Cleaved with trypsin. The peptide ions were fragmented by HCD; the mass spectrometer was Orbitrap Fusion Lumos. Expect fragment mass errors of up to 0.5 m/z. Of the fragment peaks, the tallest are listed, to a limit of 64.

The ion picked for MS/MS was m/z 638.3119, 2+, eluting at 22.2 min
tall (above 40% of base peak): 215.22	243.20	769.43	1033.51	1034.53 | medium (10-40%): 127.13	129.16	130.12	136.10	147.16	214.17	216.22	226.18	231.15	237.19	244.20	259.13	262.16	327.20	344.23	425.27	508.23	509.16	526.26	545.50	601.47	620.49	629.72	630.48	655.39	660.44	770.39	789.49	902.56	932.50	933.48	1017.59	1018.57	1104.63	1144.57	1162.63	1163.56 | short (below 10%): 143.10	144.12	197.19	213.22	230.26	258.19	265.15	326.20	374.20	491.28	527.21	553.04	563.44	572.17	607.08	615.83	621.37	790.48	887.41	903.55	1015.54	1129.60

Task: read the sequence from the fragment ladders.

The precursor ion (m/z 638.3119, charge 2+) has a neutral mass of 1274.609 Da.

y ladder, starting at 19.018 for water plus a proton, read from the C-terminus:
y1 147.16: +128.14 = K/Q
y? 545.50: +398.34 = a gap, not read here
y? 660.44: +114.94 = D
y? 789.49: +129.05 = E
y? 902.56: +113.07 = L/I
y? 1017.59: +115.03 = D
y? 1104.63: +87.04 = S
Delta mass, final y ion to intact peptide (MH+): 170.99 = N with the terminal +57.02

The b-ion series, read from the N-terminus, with a start of 1.007 (one proton):
b2 259.13: +258.12 = possibly E + E
b3 374.20: +115.07 = D
b? 887.41: +513.21 = a gap, not read here
b? 1129.60: +242.19 = a gap, perhaps E + L/I, or K/Q + N
Interval from the last b ion to the full peptide (MH+ less H2O): 128.01 = K/Q

Joining the ladders at b 887.41 and y 545.50: 156.29 = R

Partial sequence: (cam)-NSDLEDR[242.19 Da](K/Q). I and L are not distinguished.

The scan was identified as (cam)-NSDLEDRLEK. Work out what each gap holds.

- LE: calculated 242.127, observed 242.19
The peptide's calculated mass is 1274.610 Da.

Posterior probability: 85%
Peak identities:
y1-H2O 129.16
y1 147.16
a2 231.15
y2-H2O 258.19
b2 259.13
b3 374.20
y4 545.50
y9^2+ 553.04
parent-H2O^2+ 629.72
y5 660.44
y6 789.49
y6 M+1 790.48
b7 887.41
y7 902.56
y7 M+1 903.55
y8 1017.59
y8 M+1 1018.57
y9 1104.63
b9 1129.60